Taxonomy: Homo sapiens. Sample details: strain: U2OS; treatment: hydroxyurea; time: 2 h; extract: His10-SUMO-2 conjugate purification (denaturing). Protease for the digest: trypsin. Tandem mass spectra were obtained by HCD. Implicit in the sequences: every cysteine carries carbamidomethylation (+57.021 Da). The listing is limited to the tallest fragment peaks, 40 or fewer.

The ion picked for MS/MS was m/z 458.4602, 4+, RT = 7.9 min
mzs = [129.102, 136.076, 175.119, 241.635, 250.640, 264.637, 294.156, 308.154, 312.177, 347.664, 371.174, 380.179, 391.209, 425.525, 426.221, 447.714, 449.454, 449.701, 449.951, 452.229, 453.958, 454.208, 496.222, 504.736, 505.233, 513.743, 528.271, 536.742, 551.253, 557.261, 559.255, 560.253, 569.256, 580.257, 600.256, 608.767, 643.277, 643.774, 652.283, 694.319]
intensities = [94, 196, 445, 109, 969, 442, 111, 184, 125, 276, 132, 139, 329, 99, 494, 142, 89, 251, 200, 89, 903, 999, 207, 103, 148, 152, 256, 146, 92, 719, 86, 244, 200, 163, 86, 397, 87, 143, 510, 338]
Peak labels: y(1) +R (175.119), y(2) +H (312.177), y(3) +N (426.221), y(4) +M (557.261), y(5) +H (694.319), y(5)²⁺ (347.664), y(8)²⁺ +YSQ (536.742), y(9)²⁺ +S (580.257), y(10)²⁺ +G (608.767), y(11)²⁺ +S (652.283), b(3) +RFS (391.209), b(4) +H (528.271), b(4)²⁺ (264.637), b(5)²⁺ +S (308.154), b(7)²⁺ +GS (380.179), b(9)²⁺ +YS (505.233), b(10)²⁺ +Q (569.256), b(11)³⁺ +H (425.525), y(10)-NH3²⁺ (600.256), y(11)-H2O²⁺ (643.277), y(11)-NH3²⁺ (643.774), b(7)-H2O²⁺ (371.174), b(9)-H2O²⁺ (496.222), b(10)-H2O²⁺ (560.253), precursor-H2O⁴⁺ (453.958), precursor-NH3⁴⁺ (454.208), immonium Y (136.076)
Match: RFSHSGSYSQHMNHR
Assignment confidence: near certain
Also possible: none in contention
Modifications: none
Monoisotopic mass: 1829.8128 Da
Stretches of unproven order: R1-S3, Y8-S9